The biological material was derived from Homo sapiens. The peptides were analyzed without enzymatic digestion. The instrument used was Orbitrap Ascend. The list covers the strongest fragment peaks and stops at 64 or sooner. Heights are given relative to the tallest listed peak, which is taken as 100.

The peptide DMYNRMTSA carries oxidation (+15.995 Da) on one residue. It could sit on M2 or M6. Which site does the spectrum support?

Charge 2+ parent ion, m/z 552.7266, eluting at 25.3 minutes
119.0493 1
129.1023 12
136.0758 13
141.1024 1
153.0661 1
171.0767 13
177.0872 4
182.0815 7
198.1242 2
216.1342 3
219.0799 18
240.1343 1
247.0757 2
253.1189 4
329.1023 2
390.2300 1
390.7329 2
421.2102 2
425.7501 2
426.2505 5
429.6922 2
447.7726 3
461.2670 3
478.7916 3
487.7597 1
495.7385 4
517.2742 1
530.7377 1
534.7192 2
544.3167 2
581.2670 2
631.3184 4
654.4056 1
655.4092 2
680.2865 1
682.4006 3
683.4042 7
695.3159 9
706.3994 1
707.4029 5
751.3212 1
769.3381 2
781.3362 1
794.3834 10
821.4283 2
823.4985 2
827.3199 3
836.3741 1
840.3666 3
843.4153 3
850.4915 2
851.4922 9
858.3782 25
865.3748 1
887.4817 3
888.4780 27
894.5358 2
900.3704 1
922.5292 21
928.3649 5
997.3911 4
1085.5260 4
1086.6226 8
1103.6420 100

M6 is the modified position, so the peptide reads DMYNRM(ox)TSA. It is M6, and not M2, that fits b(2) at 247.0757, y(6) at 695.3159 and y(7) at 858.3782.

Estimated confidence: 99%
Peak assignments: 136.0758 Imm-Y, 177.0872 y(2), 219.0799 a(2), 247.0757 b(2), 429.6922 y(7)(2+), 517.2742 y(5)-CH4SO, 581.2670 y(5), 631.3184 y(6)-CH4SO, 680.2865 b(5), 695.3159 y(6), 794.3834 y(7)-CH4SO, 827.3199 b(6), 840.3666 y(7)-H2O, 858.3782 y(7), 900.3704 a(7), 928.3649 b(7), 997.3911 b(8)-H2O